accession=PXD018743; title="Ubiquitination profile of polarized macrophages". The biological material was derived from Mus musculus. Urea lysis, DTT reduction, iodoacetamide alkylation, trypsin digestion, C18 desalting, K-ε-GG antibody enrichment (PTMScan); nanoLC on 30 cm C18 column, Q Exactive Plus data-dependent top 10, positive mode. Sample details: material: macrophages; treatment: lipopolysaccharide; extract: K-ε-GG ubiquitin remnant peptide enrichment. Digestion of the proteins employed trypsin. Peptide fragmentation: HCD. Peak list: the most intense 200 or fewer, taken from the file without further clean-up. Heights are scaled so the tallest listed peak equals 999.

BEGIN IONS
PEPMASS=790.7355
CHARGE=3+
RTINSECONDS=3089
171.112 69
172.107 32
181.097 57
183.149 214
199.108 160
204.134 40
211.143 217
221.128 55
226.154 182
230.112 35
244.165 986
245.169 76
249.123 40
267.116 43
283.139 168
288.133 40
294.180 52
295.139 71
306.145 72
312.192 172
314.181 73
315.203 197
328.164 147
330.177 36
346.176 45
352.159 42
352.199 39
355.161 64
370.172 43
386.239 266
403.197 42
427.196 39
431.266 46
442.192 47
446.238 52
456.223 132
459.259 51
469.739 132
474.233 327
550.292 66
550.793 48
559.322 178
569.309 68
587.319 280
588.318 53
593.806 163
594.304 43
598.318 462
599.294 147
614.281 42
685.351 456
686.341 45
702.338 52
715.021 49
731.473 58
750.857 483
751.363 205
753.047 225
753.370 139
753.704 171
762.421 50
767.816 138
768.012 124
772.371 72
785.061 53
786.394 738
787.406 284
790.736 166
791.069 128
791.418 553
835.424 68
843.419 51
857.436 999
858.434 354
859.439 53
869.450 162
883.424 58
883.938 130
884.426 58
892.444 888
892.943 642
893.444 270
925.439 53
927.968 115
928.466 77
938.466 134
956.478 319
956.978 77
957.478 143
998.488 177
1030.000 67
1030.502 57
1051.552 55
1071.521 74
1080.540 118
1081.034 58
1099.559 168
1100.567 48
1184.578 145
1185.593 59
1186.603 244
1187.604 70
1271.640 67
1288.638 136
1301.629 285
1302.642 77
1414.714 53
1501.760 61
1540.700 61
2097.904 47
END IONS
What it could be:
1) LPTFGAPGQSLDSK[GG]ATSPDAAPK (confident)
Mods: a diglycine remnant of ubiquitin on K14
Calculated monoisotopic mass: 2369.1863 Da
Taxon: Mus musculus
Order not shown by the fragments: L1-P2, P7-Q9, P18-D19, P22-K23
Fragment annotation: 857.44 -> y9+, 244.17 -> y2+, 892.44 -> y17++, 786.39 -> y8+, 892.94 -> y17++ isotope, 598.32 -> y6+, 685.35 -> y7+, 858.43 -> y9+ isotope, 474.23 -> int. PTFGA, 956.48 -> b10+, 1301.63 -> y12+, 587.32 -> b6+, 893.44 -> y17++ 2nd isotope, 386.24 -> y4+, 1186.60 -> y11+, 211.14 -> b2+, 183.15 -> a2+, 315.20 -> y3+, 226.15 -> y2-H2O+, 559.32 -> a6+, 312.19 -> b3+, 1099.56 -> y10+, 283.14 -> int. PGQ, 790.74 -> p+++, 593.81 -> y11++, 869.45 -> b9+, 199.11 -> int. PT, 328.16 -> int. PTF-H2O, 1184.58 -> b12+, 957.48 -> b10+ isotope, 938.47 -> b10-H2O+, 883.94 -> y17-NH3++, 791.07 -> p+++ isotope, 1080.54 -> y21++, 927.97 -> y18++, 928.47 -> y18++ isotope, 1302.64 -> y12+ isotope, 245.17 -> y2+ isotope, 1071.52 -> y21-H2O++, 314.18 -> int. K[GG]A, 306.15 -> int. TFG, 1187.60 -> y11+ isotope, 171.11 -> int. PT-CO, 569.31 -> b6-H2O+, 1030.00 -> y20++, 1271.64 -> b13+, 550.29 -> y10++, 355.16 -> int. PDAA, 1501.76 -> y14+, 1185.59 -> p++, 1081.03 -> y21++ isotope, 883.42 -> y17-H2O++, 1030.50 -> y20++ isotope, 181.10 -> int. PT-H2O, 221.13 -> int. TF-CO, 1051.55 -> b11-H2O+, 588.32 -> b6+ isotope, 859.44 -> y9+ 2nd isotope, 1414.71 -> y13+, 785.06 -> p-NH3+++, 294.18 -> b3-H2O+, 843.42 -> b16++, 459.26 -> b4+, 1100.57 -> y10+ isotope, 550.79 -> y10++ isotope, 431.27 -> a4+, 346.18 -> int. PTF, 594.30 -> y11++ isotope, 370.17 -> int. PGQS, 403.20 -> int. PTFG, 249.12 -> int. TF, 288.13 -> int. TFG-H2O, 330.18 -> int. SK[GG]